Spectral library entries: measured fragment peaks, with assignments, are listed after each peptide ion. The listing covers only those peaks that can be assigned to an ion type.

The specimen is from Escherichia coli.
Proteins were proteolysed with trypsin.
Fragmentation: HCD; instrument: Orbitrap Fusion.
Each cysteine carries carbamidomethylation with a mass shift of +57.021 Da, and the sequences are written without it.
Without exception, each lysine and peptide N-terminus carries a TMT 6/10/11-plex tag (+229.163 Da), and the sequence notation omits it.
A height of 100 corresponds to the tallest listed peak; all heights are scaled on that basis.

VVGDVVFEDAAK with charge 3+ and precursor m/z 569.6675
(120.081,87) = Imm-F,(329.244,12) = b1,(376.282,57) = y1
(428.313,9) = b2,(447.318,62) = y2,(518.355,36) = y3
(600.361,100) = b4,(633.382,51) = y4,(699.429,89) = b5
(744.412,7) = y5-H2O,(762.426,24) = y5,(770.503,12) = a6
(798.498,97) = b6,(909.492,10) = y6,(945.568,8) = b7
Assignment confidence: near certain, 99%